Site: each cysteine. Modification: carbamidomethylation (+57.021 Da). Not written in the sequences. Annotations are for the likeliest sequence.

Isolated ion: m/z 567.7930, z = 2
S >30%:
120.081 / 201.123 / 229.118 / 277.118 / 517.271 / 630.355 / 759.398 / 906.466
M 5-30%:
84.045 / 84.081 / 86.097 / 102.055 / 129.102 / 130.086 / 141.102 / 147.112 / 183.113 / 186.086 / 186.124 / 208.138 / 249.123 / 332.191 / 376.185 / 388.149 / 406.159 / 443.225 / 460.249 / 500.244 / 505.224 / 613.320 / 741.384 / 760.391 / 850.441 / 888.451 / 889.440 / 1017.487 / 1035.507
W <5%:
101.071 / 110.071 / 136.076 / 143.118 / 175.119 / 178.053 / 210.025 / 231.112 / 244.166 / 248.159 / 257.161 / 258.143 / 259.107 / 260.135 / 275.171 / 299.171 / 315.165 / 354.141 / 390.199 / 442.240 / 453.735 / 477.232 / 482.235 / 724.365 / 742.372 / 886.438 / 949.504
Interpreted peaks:
- 84.045: Imm-E-H2O
- 84.081: Imm-K-NH3
- 86.097: Imm-L/I
- 101.071: Imm-Q
- 102.055: Imm-E
- 120.081: Imm-F
- 129.102: y_1-H2O
- 130.086: y_1-NH3
- 147.112: y_1
- 186.086: int. GQ
- 201.123: a_2
- 229.118: b_2
- 249.123: int. EF-CO
- 257.161: y_2-H2O
- 258.143: y_2-NH3
- 259.107: int. EF-H2O
- 275.171: y_2
- 277.118: int. EF
- 299.171: int. IGQ
- 315.165: y_3-NH3
- 332.191: y_3
- 376.185: b_3
- 388.149: int. EFE-H2O
- 390.199: int. FEI
- 406.159: int. EFE
- 442.240: y_4-H2O
- 443.225: y_4-NH3
- 453.735: y_8++
- 460.249: y_4
- 477.232: a_4
- 500.244: y_5-NH3
- 505.224: b_4
- 517.271: y_5
- 630.355: y_6
- 741.384: y_7-H2O
- 742.372: y_7-NH3
- 759.398: y_7
- 888.451: y_8-H2O
- 889.440: y_8-NH3
- 906.466: y_8
- 1017.487: y_9-H2O
- 1035.507: y_9
Potential peptides:
#1 VEFEIGQGQK, almost certain
PTMs: none; Molecular formula: C50H79N13O17; Calculated monoisotopic mass: 1133.5717 Da; Error: -0.2 ppm; Bond coverage: 9 of 9; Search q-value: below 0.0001

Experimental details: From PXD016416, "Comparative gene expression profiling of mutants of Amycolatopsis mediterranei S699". Sample species: Amycolatopsis mediterranei S699. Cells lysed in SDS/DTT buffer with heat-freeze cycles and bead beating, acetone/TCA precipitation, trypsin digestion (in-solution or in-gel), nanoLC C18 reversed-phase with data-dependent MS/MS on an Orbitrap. Experimental condition: material: cells. The proteins were cleaved with trypsin. Acquired on Q Exactive.